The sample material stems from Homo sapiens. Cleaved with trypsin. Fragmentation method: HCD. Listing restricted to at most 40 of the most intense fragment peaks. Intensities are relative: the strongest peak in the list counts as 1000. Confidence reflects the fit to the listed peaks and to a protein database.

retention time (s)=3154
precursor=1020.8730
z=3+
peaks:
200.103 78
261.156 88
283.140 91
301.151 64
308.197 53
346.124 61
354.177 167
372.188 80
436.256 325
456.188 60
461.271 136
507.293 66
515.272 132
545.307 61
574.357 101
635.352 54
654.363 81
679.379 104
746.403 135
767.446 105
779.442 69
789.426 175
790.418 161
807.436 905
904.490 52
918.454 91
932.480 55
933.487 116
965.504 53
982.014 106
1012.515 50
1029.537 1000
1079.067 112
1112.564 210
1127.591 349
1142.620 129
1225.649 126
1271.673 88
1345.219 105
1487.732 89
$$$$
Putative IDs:
- AQTAPPLQPPPPPPALSEELPWGDLSLNK (confidence 99%)
Chemical formula: C141H218N34O42 | Mass error: +0.1 ppm | Share of listed intensity explained: 86% | Bonds covered: 17 of 28 | Protein: Junctional sarcoplasmic reticulum protein 1 (JSRP1, Q96MG2) | Location: 98-126 | Order not shown by the fragments: A1-Q2, P5-L7, P13-L16, S17-E18, G23-D24, S26-L27, N28-K29
Fragment assignments: y9 (1029.537); b8 (807.436); y21²⁺ (1127.591); int PPLQ (436.256); b8-H2O (789.426); b4-H2O (354.177); b8-NH3 (790.418); y4 (461.271); y7 (746.403); y9²⁺ (515.272); y10 (1142.620); y17²⁺ (933.487); y20²⁺ (1079.067); y18²⁺ (982.014); y25²⁺ (1345.219); b7 (679.379); y5 (574.357); b3-H2O (283.140); y13 (1487.732); y11 (1271.673); y2 (261.156); b4 (372.188); b2 (200.103); a8 (779.442); b3 (301.151); int SEE (346.124); int PWGD (456.188); y8 (932.480); int PPL (308.197); b9 (904.490); y9-NH3 (1012.515)